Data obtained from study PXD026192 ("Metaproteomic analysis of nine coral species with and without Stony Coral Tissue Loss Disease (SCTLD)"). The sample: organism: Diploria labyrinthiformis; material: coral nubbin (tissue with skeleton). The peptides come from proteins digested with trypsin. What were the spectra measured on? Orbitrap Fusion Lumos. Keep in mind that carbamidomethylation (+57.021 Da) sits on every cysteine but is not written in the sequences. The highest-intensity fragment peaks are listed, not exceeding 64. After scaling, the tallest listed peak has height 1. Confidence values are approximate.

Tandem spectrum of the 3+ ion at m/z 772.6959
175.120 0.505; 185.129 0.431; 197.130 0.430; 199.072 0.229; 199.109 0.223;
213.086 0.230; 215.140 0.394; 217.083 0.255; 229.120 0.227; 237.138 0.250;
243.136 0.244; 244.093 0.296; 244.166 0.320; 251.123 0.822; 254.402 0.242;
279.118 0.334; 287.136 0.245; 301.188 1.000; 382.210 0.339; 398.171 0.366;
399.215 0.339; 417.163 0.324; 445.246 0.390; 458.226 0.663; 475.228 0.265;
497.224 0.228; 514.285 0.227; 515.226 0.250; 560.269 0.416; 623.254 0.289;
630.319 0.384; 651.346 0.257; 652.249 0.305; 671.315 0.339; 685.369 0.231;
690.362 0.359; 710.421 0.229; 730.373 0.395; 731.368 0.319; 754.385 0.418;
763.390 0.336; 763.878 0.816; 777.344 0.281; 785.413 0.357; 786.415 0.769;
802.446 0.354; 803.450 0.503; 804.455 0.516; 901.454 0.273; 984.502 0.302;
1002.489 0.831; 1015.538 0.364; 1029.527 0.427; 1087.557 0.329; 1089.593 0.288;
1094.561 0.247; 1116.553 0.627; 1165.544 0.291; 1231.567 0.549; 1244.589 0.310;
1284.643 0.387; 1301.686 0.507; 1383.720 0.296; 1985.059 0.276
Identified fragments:
* 301.188 = y(3)
* 445.246 = y(5)
* 560.269 = y(6)
* 730.373 = y(8)
* 901.454 = y(10)
* 1002.489 = y(11)
* 1165.544 = y(12)
* 279.118 = b(2)
* 623.254 = b(5)
* 251.123 = a(2)
* 382.210 = internal-QPGV
* 398.171 = internal-DQPG
Putative peptide: MFTDQPGVQFYTGNGLDGSPGK, probability 0.90
PTMs: none | Chemical formula: C102H150N26O34S | Monoisotopic mass: 2315.0528 Da | Precursor mass error: +5.6 ppm | Intensity explained: 24% | Bond coverage: 9 of 21 | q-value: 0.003 | Cleavage: one end was not made by the enzyme